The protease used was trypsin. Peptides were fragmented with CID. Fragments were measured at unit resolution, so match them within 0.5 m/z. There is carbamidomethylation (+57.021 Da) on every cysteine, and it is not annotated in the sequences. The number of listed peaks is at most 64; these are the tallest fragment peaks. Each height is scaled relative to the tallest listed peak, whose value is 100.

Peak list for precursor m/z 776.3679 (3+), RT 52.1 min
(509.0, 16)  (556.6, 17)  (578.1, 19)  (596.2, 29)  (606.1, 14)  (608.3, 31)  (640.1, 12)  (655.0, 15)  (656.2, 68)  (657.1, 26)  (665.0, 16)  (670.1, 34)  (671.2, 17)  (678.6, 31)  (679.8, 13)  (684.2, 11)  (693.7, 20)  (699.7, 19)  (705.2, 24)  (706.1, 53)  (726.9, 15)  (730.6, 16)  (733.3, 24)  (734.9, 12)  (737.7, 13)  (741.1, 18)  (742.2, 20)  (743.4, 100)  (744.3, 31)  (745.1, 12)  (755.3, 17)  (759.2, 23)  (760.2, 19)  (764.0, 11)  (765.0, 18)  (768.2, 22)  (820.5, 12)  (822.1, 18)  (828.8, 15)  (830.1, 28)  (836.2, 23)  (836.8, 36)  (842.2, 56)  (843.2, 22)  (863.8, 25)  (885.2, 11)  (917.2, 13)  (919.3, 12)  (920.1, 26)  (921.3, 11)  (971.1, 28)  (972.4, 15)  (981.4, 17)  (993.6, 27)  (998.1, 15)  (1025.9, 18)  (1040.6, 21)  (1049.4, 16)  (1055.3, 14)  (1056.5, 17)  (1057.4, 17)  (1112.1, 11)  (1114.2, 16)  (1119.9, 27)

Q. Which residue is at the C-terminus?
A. The residue is lysine (K).

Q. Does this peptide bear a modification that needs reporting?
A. Yes, it has oxidation on M4.

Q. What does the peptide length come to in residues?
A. 20 residues long.

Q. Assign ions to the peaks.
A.
b9++	556.6
y11++	608.3
y6	656.2
y6 13C	657.1
b11++	678.6
y13++	741.1
b12++ or y19+++	743.4
b14++	836.8
y8	842.2
y8 13C	843.2
b18++	1055.3
y18++	1057.4
b9	1112.1

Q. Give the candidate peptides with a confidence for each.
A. VNQM[Oxidation]IEDHEPFEGEPLLDAK (confidence 99%)